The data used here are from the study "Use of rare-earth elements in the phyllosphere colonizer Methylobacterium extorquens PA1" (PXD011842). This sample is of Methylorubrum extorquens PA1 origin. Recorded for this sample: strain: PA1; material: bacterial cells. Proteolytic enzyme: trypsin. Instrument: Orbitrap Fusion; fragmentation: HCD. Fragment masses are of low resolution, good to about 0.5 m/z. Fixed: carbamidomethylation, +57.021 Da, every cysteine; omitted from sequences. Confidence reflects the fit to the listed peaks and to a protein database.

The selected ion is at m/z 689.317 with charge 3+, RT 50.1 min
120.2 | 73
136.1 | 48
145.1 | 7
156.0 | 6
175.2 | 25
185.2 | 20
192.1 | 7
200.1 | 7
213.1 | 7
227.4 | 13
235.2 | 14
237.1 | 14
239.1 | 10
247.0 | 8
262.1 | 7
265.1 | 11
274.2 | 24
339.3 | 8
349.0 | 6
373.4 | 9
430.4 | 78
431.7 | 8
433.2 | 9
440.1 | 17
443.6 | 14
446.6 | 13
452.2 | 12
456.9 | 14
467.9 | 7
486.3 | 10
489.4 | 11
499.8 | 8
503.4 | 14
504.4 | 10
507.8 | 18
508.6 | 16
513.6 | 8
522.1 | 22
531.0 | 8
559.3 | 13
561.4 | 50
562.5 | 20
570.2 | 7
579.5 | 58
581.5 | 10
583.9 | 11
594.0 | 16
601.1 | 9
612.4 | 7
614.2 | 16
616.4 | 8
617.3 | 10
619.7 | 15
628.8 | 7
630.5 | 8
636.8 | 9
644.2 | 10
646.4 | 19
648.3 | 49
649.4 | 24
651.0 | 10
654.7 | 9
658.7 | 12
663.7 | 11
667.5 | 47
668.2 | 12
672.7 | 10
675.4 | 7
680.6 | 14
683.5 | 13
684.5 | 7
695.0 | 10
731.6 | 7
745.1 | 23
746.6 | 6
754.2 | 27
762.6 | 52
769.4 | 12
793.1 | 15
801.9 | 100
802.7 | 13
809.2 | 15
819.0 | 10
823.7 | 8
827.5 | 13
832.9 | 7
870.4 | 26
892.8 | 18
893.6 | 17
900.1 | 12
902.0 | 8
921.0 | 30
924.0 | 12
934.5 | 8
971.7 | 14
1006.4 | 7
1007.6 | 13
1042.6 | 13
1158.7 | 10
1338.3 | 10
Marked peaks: [(175.2, "y1 +R"), (274.2, "y2 +V"), (373.4, "y3 +V"), (430.4, "y4 +G"), (561.4, "y5 +M"), (648.3, "y6 +S"), (762.6, "y7 +N"), (265.1, "b2 +YT"), (827.5, "b6"), (971.7, "b8 +SG"), (486.3, "b8++"), (1042.6, "b9 +A"), (522.1, "b9++"), (579.5, "b10++ +D"), (819.0, "b14++"), (630.5, "y6-H2O"), (237.1, "a2"), (683.5, "precursor-H2O+++"), (120.2, "imm(F)"), (136.1, "imm(Y)"), (562.5, "y5 isotope"), (649.4, "y6 isotope")]
Candidate: YTYRQDSGADFNSMGVVR
Certainty: very strong
PTMs: none; Share of listed intensity explained: 38%; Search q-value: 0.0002; Protein match: L,D-transpeptidase family protein (KEC54_08040, A0A1P8QIM4); Location: 284-301; Observed mass: 2064.929 Da